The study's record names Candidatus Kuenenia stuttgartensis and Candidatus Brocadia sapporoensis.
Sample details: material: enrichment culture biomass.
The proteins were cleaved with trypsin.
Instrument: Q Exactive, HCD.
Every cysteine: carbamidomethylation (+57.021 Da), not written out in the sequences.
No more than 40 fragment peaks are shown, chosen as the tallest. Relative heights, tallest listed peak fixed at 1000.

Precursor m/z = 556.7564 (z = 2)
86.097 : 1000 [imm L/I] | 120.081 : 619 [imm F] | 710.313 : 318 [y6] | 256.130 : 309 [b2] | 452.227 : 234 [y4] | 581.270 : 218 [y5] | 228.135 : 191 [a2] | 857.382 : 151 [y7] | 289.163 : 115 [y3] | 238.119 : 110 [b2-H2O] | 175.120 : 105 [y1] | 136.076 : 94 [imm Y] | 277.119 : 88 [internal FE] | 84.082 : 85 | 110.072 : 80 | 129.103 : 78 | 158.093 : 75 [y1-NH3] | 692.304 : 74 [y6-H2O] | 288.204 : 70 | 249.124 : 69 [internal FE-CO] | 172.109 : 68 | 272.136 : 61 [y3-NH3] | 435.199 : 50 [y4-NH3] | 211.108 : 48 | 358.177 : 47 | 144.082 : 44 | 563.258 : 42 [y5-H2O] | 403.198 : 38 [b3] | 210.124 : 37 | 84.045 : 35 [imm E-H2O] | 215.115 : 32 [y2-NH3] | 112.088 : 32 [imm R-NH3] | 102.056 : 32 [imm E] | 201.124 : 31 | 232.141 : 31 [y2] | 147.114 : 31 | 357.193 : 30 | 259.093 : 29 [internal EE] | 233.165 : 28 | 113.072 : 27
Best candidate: [Formyl]-NLFEEYGGR
Conf.: good, 90%
Mods: formylation on the N-terminus
Calculated mass: 1111.4934 Da
Precursor mass error: +4.3 ppm
Intensity explained: 85%
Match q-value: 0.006
Source protein: Putative PQQ biosynthesis protein C (pqqC, Q1PYI1)
Residues: 77-85
Protein's organism: Kuenenia stuttgartiensis